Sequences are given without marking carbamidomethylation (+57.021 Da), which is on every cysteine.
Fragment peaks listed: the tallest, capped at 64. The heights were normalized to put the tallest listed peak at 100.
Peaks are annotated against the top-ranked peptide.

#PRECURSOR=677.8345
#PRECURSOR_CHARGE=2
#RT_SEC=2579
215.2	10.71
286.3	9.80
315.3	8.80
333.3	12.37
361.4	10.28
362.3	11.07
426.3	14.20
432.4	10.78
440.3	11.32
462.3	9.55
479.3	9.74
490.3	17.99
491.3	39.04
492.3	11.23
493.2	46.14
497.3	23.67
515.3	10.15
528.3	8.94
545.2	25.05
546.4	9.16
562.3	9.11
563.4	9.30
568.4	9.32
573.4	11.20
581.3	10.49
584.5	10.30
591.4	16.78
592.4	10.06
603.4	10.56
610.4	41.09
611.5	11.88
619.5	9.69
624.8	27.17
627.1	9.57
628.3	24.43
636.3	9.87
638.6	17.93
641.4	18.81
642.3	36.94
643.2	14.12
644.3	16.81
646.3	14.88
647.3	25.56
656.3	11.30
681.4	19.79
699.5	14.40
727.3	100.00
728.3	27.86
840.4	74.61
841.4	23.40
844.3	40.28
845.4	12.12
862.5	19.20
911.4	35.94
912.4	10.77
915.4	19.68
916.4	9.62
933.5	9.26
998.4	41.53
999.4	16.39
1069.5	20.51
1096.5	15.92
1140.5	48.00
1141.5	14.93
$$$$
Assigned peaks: 215.2 b2; 286.3 b3; 333.3 y3; 426.3 b5-H2O; 493.2 y4; 497.3 b6-H2O; 515.3 b6; 610.4 b7-H2O; 611.5 b7-H2O M+1; 628.3 b7; 656.3 y5; 681.4 b8-H2O; 699.5 b8; 727.3 y6; 728.3 y6 M+1; 840.4 y7; 841.4 y7 M+1; 862.5 b9; 911.4 y8; 912.4 y8 M+1; 998.4 y9; 999.4 y9 M+1; 1069.5 y10; 1140.5 y11; 1141.5 y11 M+1
First choice: TLAASALAYCEGK [0.99]
Modified residues: only the fixed ones
Error: -4.0 ppm
Matched intensity: 54%
Bond coverage: 9 of 12
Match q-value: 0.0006
Source protein: Imelysin-like domain-containing protein (PP_0909, Q88PE1)
Measured neutral mass: 1353.654 Da

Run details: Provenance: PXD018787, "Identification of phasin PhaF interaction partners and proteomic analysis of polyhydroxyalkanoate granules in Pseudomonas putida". organism=Pseudomonas putida KT2440. Conditions of this sample: strain: KT2440; material: PHA granules; medium: M63 nitrogen-limited minimal medium with 15 mM sodium octanoate; time: 24 hours; extract: sucrose gradient granule isolation. Proteins were proteolysed with trypsin. Fragment spectra were generated by CID and measured on LTQ Orbitrap Velos. Fragment masses are of low resolution, good to about 0.5 m/z.